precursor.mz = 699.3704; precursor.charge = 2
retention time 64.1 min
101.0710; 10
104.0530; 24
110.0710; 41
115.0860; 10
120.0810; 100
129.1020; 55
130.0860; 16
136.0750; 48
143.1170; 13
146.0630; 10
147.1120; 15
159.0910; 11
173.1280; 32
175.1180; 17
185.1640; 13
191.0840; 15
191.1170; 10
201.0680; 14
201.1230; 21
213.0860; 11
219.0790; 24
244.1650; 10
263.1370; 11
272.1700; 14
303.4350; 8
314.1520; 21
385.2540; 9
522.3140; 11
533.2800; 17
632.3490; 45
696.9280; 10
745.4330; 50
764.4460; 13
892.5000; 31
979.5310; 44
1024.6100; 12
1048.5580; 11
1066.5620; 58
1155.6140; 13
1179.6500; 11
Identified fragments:
Imm-F: 120.08
y9: 1066.56
y6: 745.43
y5: 632.35
y8: 979.53
int SL-CO: 173.13
y7: 892.50
b2: 219.08
Imm-M: 104.05
int SL: 201.12
b3-H2O: 314.15
y4: 533.28
a2: 191.08
b2-H2O: 201.07
y2: 263.14
y10: 1179.65
y9-H2O: 1048.56
Call: MSLSSFIVNRPF
Certainty: 99%
Alternatives: none close
Modified residues: none
Chemical formula: C64H100N16O17S
Error: +6.4 ppm
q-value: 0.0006
Measured neutral mass: 1396.726 Da
Termini: one end was not made by the enzyme
Order taken from the database: M1-S2, N9-R10, P11-F12

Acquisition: The peptides come from proteins digested with trypsin. The instrument was Q Exactive HF-X.